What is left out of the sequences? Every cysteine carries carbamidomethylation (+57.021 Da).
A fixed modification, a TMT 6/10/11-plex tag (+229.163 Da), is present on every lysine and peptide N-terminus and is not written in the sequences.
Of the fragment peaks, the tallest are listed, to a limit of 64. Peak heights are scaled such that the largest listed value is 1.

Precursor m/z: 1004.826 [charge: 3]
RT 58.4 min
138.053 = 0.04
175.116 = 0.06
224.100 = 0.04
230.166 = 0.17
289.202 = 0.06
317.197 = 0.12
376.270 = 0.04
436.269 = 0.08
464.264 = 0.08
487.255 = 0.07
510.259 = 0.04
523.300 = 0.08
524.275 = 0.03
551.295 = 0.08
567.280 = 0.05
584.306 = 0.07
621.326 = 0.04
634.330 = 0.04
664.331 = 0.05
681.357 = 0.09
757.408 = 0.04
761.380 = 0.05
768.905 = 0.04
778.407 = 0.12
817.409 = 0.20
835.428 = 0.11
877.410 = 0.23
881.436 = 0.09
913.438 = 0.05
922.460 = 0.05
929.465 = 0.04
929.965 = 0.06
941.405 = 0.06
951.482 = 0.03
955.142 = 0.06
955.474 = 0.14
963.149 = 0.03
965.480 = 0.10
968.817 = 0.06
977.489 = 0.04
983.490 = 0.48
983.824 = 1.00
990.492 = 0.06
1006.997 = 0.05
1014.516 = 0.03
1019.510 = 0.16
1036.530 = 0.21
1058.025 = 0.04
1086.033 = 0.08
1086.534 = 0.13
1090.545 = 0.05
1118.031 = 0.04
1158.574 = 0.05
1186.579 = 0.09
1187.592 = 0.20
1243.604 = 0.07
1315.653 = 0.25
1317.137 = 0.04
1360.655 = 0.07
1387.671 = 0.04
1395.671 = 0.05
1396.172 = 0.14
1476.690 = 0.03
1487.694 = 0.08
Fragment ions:
175.116,y1
230.166,tag ion
289.202,a1
317.197,b1
436.269,a2
464.264,b2
487.255,y5
510.259,y11(2+)
523.300,a3
551.295,b3
567.280,y6-NH3
584.306,y6
634.330,b4-CH4SO
664.331,y7-NH3
681.357,y7
761.380,y8-NH3
778.407,y8
835.428,y9
877.410,b6-CH4SO
913.438,b15(2+)
922.460,y10
929.465,y20(2+)
929.965,y20(2+) iso1
941.405,b6
983.490,p-CH4SO(3+)
983.824,p-CH4SO(3+) iso1
990.492,b7-CH4SO
1019.510,y11
1036.530,y22(2+)
1090.545,y12
1118.031,b20(2+)
1187.592,y13
1315.653,y15
1487.694,y17
Rank 1: SFSM(ox)QDLTTIRGDGAPAPSGPPPPGTGR
Estimated probability: 0.99
Lower-ranked matches: nothing close
Modifications: oxidation on M4
Matched intensity: 70%
Protein: Receptor expression-enhancing protein 1 (Reep1, Q8BGH4)
Measured neutral mass: 3011.456 Da
Order not fixed by the main ion series: M4-D6, L7-T8, T9-R11, G12-D13, G14-A15, P24-G27

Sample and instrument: Source organism: Mus musculus. Protein cleavage by trypsin. Fragment spectra were generated by HCD and measured on Orbitrap Exploris 240.